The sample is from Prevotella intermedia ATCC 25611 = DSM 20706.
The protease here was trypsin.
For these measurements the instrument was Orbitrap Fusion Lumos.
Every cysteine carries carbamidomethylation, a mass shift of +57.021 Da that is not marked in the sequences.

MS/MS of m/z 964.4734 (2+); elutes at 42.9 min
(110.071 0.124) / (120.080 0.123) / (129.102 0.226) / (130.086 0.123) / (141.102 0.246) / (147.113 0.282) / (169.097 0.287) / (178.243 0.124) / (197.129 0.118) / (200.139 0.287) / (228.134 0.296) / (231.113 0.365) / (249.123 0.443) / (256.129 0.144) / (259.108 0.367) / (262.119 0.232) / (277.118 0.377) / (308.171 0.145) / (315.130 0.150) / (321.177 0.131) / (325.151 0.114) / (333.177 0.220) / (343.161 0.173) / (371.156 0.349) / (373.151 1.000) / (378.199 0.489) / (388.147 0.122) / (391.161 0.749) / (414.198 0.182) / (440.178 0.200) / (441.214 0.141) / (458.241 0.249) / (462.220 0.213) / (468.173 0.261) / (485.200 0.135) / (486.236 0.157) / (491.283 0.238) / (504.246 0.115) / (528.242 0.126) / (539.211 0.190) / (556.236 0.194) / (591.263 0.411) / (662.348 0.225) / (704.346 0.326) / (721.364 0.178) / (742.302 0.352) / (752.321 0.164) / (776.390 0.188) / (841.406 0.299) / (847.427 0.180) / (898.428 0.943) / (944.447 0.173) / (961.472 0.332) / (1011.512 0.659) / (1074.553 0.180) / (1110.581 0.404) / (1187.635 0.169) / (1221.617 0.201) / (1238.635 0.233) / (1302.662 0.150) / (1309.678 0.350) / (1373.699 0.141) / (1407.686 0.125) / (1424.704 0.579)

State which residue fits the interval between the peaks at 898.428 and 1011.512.
The separation is 113.084, consistent with leucine or isoleucine (L/I) at residue mass 113.084.

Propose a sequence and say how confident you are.
EFNIDAQVIGHIEEGEK (0.99)

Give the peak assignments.
110.071 imm(H), 120.080 imm(F), 129.102 y1-H2O, 130.086 y1-NH3, 147.113 y1, 200.139 NI-CO internal, 228.134 NI internal, 249.123 a2, 259.108 b2-H2O, 262.119 FN internal, 277.118 b2, 308.171 IGH internal, 315.130 DAQ internal, 333.177 y3, 343.161 NID internal, 373.151 b3-H2O, 391.161 b3, 414.198 NIDA internal, 462.220 y4, 486.236 b4-H2O, 504.246 b4, 591.263 y5, 704.346 y6, 841.406 y7, 898.428 y8, 1011.512 y9, 1110.581 y10, 1221.617 y11-NH3, 1238.635 y11, 1309.678 y12, 1407.686 y13-NH3, 1424.704 y13